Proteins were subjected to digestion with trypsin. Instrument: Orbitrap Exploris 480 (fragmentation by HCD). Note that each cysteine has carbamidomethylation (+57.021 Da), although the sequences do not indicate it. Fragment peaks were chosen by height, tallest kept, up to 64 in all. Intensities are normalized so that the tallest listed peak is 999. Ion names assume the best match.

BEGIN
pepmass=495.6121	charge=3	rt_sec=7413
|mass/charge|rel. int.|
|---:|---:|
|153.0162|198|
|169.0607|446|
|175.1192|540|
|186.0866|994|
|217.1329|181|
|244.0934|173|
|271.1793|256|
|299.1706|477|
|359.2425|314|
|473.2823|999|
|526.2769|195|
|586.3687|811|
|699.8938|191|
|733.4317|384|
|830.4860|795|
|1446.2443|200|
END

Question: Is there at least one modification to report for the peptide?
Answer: No, none to report.

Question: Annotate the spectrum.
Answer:
* 175.12 = y1
* 359.24 = y3
* 473.28 = y4
* 586.37 = y5
* 733.43 = y6
* 830.49 = y7
* 186.09 = b2
* 299.17 = b3
* 169.06 = b2-NH3
* 271.18 = a3
* 244.09 = int(QD)

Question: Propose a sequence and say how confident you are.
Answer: GQLLQDPFLNALR (99%)

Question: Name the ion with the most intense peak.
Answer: m/z 473.2823 corresponds to y4, i.e. the last 4 residues (NALR), charge 1+.

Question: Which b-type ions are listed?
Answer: b2 and b3.

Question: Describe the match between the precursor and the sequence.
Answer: The mass error is -0.2 ppm, as the calculated m/z is 495.6122.